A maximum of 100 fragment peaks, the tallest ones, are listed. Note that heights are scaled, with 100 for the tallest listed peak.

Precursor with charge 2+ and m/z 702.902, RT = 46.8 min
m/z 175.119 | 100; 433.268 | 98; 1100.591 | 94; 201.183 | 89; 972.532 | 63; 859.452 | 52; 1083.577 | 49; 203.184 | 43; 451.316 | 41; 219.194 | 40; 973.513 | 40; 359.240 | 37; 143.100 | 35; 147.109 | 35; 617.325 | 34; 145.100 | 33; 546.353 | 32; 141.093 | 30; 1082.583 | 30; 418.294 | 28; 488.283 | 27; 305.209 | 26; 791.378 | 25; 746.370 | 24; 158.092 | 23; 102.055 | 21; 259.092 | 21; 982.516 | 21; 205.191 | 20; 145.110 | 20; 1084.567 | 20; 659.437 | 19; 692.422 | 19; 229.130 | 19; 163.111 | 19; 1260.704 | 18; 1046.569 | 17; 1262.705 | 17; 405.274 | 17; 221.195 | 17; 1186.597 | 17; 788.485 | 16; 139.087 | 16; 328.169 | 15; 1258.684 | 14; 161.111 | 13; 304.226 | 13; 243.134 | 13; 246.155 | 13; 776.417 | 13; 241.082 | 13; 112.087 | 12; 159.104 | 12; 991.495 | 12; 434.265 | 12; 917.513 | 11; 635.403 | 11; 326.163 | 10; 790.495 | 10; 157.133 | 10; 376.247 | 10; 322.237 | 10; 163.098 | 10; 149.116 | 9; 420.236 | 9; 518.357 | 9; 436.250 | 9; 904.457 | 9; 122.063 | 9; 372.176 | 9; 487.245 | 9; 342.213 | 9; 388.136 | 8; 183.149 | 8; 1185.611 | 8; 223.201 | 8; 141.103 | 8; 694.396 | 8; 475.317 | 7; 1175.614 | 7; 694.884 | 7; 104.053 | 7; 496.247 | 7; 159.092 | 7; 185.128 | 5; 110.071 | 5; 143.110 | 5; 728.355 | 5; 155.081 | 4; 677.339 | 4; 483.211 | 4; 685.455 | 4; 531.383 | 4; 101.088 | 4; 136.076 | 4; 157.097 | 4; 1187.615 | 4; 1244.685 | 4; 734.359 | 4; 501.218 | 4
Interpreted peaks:
m/z 175.12: y1 +R
m/z 246.16: y2 +A
m/z 359.24: y3 +L
m/z 488.28: y4 +E
m/z 617.33: y5 +E
m/z 746.37: y6 +E
m/z 859.45: y7 +L
m/z 972.53: y8 +L
m/z 433.27: b1 +[iTRAQ8plex]-Q
m/z 546.35: b2 +L
m/z 659.44: b3 +L
m/z 788.49: b4 +E
m/z 917.51: b5 +E
m/z 1046.57: b6 +E
m/z 158.09: y1-NH3
m/z 229.13: y2-NH3
m/z 342.21: y3-NH3
m/z 728.36: y6-H2O
m/z 405.27: a1
m/z 518.36: a2
m/z 694.40: precursor-NH3++
m/z 372.18: internal-LEE
m/z 388.14: internal-EEE
m/z 501.22: internal-LEEE
m/z 102.06: imm. E
m/z 112.09: imm. R-NH3
ID: [iTRAQ8plex]-QLLEEELAR, 99%
Formula: C54[13C]7H105N16[15N]O20 | Monoisotopic mass: 1403.7927 Da | Bonds covered: 8 of 8 | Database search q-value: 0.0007 | From protein: Plectin (PLEC, Q15149) | Species: Homo sapiens | Measured neutral mass: 1403.789 Da | Residues whose order the peaks leave open: none
Looks chimeric with: [iTRAQ8plex]-DAGEGGLSLAIEGPSK[iTRAQ8plex] (3+, m/z 703.72): y1 451.32, y3 635.40, b4 677.34, y4 692.42, b5 734.36, b6 791.38, b8 991.50, b10 1175.61

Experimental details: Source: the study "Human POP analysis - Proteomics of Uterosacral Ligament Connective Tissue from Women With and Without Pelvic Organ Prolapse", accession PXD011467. Sample species: Homo sapiens. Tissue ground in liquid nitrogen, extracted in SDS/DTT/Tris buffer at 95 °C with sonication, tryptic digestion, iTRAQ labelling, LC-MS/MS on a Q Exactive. Sample conditions: material: uterosacral ligament connective tissue. Protease used: trypsin. The instrument in this experiment was Q Exactive.